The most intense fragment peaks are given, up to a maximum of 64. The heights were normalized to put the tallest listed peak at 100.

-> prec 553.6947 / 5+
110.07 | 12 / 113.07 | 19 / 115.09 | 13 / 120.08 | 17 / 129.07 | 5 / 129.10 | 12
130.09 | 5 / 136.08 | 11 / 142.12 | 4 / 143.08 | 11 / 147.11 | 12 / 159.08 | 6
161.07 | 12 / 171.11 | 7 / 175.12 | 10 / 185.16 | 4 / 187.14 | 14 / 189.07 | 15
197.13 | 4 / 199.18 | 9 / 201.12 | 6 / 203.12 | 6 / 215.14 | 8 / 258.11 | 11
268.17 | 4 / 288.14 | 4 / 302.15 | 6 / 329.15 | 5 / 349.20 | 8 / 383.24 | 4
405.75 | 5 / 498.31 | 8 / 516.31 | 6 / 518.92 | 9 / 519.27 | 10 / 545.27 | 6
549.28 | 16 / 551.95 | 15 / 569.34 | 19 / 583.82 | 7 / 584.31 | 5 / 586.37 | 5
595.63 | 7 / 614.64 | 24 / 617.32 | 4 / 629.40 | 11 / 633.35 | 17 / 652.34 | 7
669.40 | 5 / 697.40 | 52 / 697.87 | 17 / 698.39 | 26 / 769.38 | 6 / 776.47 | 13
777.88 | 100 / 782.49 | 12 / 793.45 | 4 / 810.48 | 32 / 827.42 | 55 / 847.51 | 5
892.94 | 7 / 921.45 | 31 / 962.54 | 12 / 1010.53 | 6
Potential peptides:
* ERVLAQLLGMVC[Carbamidomethyl]EVRPQVHPNYR, probability 99%
PTMs: carbamidomethylation on C12 | Theoretical neutral mass: 2763.4425 Da | Precursor error: -1.9 ppm | Bonds covered: 14 of 22 | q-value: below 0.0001 | Source protein: V-type proton ATPase subunit G 2 (Atp6v1g2, Q9WTT4) | Taxon: Mus musculus | Precursor neutral mass: 2763.437 Da
Identified fragments: y(12)^2+ (777.88), y(13)^2+ (827.42), b(6) (697.40), b(7) (810.48), y(15)^2+ (921.45), y(15)^3+ (614.64), b(5) (569.34), y(10)^2+ (633.35), y(11)^2+ (697.87), y(4) (549.28), y(13)^3+ (551.95), int GM (189.07), int GM-CO (161.07), imm. H (110.07), a(7) (782.49), imm. Y (136.08), y(1) (175.12), y(12)^3+ (518.92), b(4) (498.31), b(6)^2+ (349.20), y(14)^2+ (892.94), int LG (171.11), y(9)^2+ (583.82), y(16)^3+ (652.34), y(14)^3+ (595.63), y(12)-NH3^2+ (769.38), int LGM (302.15), y(8) (1010.53), a(6) (669.40), b(7)^2+ (405.75), int GMV (288.14), b(7)-NH3 (793.45)

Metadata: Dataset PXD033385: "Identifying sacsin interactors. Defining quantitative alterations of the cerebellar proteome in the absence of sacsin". The study's record names Homo sapiens and Mus musculus. Sample conditions: strain: C57BL/6; material: cerebellum; genotype: wild type; extract: whole tissue lysate (8 M urea); method: Orbitrap Exploris 480. Protein digestion was performed with trypsin. Precursors were fragmented using HCD.